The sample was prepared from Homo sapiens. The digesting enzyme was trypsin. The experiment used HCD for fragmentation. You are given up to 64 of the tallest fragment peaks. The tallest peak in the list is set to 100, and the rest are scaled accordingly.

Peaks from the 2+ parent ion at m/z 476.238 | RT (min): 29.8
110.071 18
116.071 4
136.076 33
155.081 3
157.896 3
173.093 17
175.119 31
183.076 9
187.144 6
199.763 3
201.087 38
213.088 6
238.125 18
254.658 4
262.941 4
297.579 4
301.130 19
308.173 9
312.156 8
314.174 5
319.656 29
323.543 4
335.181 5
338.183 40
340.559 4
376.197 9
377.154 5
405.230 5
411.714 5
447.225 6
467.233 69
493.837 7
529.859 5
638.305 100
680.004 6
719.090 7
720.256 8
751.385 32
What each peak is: y1 +R = 175.119, y2 +Y = 338.183, y4 +YH = 638.305, y4(2+) = 319.656, y5 +I = 751.385, y5(2+) = 376.197, y6(2+) +A = 411.714, b2 +EA = 201.087, b3 +I = 314.174, b2-18 = 183.076, a2 = 173.093, precursor-18(2+) = 467.233, internal YH = 301.130, immonium H = 110.071, immonium Y = 136.076
Sequence: EAIYHYR
Estimated confidence: fairly confident, 95%
Mods: none; Molecular formula: C44H62N12O12; Calculated mass: 950.4610 Da; Bond coverage: 5 of 6; Protein: Protein O-mannosyl-transferase TMTC1 (TMTC1, Q8IUR5); Protein positions: 501-507; Species: Homo sapiens; Measured neutral mass: 950.461 Da; Order not fixed by the main ion series: Y4-H5